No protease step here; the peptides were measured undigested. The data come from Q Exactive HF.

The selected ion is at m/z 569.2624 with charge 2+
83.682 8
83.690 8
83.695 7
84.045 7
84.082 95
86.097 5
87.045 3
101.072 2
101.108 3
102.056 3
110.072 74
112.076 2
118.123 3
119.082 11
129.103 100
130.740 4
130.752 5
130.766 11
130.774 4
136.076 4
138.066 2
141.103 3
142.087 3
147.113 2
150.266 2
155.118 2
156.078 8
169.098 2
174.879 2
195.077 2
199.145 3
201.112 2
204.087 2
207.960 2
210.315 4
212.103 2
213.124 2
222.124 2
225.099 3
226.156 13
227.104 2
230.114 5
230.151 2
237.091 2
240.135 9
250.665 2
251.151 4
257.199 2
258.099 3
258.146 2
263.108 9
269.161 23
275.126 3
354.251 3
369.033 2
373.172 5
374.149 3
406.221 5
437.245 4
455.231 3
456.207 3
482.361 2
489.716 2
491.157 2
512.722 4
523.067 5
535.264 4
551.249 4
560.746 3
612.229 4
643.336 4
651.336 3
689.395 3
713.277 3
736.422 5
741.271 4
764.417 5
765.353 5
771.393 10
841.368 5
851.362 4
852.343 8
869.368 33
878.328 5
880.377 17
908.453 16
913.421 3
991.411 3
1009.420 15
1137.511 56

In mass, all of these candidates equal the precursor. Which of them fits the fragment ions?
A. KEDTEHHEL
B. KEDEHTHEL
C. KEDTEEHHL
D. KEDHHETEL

The answer is C.

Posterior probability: 99%
Assigned peaks:
  269.16 y2+
  406.22 y3+
  535.26 y4+
  765.35 y6+
  880.38 y7+
  1009.42 y8+
  258.15 b2+
  373.17 b3+
  869.37 b7+
  251.15 y2-H2O+
  991.41 y8-H2O+
  240.14 b2-H2O+
  456.21 b4-H2O+
  851.36 b7-H2O+
  852.34 b7-NH3+
  101.11 a1+
  230.15 a2+
  841.37 a7+
  560.75 p-NH3++
  1137.51 p+
  84.05 imm. E-H2O
  84.08 imm. K-NH3
  86.10 imm. L/I
  102.06 imm. E
  110.07 imm. H